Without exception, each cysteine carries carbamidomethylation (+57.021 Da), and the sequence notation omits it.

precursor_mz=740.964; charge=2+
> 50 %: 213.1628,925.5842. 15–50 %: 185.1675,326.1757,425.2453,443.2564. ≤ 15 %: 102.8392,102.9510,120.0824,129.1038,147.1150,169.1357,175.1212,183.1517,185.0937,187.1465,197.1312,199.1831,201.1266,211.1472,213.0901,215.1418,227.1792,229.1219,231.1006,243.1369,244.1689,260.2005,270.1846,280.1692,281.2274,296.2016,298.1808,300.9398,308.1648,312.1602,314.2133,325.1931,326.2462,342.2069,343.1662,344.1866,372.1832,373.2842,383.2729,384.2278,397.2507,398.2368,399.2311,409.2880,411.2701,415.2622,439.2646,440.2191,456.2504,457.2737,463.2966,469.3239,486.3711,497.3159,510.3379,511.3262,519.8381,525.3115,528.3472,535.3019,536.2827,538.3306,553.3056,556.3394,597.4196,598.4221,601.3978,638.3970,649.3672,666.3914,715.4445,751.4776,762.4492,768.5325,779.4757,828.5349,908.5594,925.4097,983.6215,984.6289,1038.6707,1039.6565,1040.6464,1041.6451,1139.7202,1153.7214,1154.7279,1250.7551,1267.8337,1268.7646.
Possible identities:
* VIETIPINDLLLK | 99%
Mods: none
Calculated mass: 1479.8912 Da
Protein: Putative magnesium efflux pump (yhdP, A0A2X0RRQ0)
Organism: Brochothrix thermosphacta
Observed mass: 1479.913 Da
Explained peaks:
y8 925.58
b2 213.16
a2 185.17
b4-H2O 425.25
b4 443.26
int(IET-H2O) 326.18
y11 1268.76
b5-H2O 538.33
int(PINDLL) 666.39
b3 342.21
y10 1139.72
y8++ 463.30
int(PINDL) 553.31
int(ET-H2O) 213.09
int(IET) 344.19
int(PIND) 440.22
y9 1038.67
y4 486.37
int(LL-CO) 199.18
int(IE) 243.14
y6 715.44
int(ET) 231.10
a5 528.35
int(PIN) 325.19
y11-H2O 1250.76
int(IND) 343.17
int(IP-CO) 183.15
int(TI) 215.14
b5 556.34
int(INDL) 456.25
a3 314.21
int(IETI) 457.27
y3 373.28
y5 601.40
int(IP) 211.15
y1 147.12
int(LL) 227.18
int(TI-H2O) 197.13
int(DL-CO) 201.13
a4 415.26
int(TI-CO) 187.15
y9-NH3++ 511.33
y7 828.53
y8-NH3 908.56
y1-H2O 129.10
y2 260.20
y9++ 519.84
int(DL) 229.12

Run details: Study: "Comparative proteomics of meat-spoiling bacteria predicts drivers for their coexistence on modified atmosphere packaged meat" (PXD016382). The proteins were cleaved with trypsin. Recorded with HCD fragmentation (instrument: Q Exactive HF-X).